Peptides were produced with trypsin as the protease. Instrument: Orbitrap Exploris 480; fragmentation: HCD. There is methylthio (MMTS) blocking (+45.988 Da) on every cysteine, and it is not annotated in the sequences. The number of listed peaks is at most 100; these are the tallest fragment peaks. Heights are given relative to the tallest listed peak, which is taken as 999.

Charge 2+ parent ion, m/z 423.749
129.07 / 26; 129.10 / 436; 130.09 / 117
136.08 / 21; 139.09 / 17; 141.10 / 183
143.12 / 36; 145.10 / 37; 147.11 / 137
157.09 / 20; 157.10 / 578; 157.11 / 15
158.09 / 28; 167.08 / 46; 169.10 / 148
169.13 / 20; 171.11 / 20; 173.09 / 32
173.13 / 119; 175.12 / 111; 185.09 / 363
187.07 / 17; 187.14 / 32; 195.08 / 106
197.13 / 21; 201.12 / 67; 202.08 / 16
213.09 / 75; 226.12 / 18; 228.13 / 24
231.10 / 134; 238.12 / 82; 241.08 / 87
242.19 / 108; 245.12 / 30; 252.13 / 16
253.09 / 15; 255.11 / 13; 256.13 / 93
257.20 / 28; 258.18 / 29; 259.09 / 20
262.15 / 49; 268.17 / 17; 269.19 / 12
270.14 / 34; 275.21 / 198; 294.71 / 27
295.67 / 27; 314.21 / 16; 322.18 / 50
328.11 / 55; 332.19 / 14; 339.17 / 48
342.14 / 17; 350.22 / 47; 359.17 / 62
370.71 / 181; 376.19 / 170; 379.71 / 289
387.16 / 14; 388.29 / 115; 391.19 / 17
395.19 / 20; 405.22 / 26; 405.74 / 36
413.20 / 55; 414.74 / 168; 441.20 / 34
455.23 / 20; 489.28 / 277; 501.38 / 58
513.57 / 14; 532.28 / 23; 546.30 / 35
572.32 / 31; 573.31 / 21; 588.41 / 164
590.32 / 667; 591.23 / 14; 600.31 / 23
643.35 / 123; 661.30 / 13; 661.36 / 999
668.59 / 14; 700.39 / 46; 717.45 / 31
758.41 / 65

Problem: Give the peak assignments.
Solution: y1 +K = 147.11 | y2 +K = 275.21 | y3 +L = 388.29 | y4 +L = 501.38 | y5 +S = 588.41 | y5 2+ = 294.71 | y6 +E = 717.45 | b2 +EE = 259.09 | b6 = 700.39 | y1-H2O = 129.10 | y1-NH3 = 130.09 | y2-H2O = 257.20 | y2-NH3 = 258.18 | y6-H2O 2+ = 350.22 | b2-H2O = 241.08 | b3-H2O = 328.11 | b4-H2O = 441.20 | a2 = 231.10 | p-H2O 2+ = 414.74

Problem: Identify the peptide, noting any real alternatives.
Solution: EESLLKK - 0.99

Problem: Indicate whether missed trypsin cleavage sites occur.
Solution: The peptide has 1, after K6.

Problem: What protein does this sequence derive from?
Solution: Importin subunit alpha (AXG93_154s1720, A0A176VIB3), residues 42 to 48.